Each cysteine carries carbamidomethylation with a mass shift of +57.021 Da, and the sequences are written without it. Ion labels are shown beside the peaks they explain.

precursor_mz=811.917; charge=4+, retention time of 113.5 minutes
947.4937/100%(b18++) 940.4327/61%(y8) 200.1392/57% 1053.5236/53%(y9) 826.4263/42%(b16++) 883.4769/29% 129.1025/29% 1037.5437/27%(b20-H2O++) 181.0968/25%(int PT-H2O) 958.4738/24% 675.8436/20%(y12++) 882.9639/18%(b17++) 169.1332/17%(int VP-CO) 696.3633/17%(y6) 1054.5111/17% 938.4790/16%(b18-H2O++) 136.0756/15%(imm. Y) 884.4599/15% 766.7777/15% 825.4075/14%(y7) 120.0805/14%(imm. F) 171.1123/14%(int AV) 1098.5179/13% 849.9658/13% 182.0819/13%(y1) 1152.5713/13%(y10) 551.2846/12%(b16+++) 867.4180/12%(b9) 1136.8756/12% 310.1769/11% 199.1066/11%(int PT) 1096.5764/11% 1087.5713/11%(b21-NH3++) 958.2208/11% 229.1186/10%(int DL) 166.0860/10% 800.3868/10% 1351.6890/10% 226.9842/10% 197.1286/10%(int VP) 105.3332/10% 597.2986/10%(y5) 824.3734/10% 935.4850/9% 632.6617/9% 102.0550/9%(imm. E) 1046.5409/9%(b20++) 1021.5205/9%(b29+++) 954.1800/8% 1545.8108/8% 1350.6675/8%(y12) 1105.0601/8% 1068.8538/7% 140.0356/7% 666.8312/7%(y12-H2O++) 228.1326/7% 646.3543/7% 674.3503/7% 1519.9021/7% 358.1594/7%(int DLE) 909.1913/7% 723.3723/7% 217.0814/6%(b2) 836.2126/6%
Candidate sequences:
- SETGAGKHVPRAVFVDLEPTVIDEVRTGTY as its M+1 isotope - 40%
- anything else - 60%

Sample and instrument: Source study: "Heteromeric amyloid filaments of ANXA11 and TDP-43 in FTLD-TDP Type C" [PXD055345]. Material from Homo sapiens was analysed. Conditions of this sample: material: prefrontal cortex, sarkosyl-insoluble filament extract; clinical group: FTLD-TDP type C; extract: sarkosyl-insoluble, chymotrypsin digest; fraction: 1. Enzymatic digestion was performed using chymotrypsin. Fragment spectra were generated by HCD and measured on Q Exactive Plus.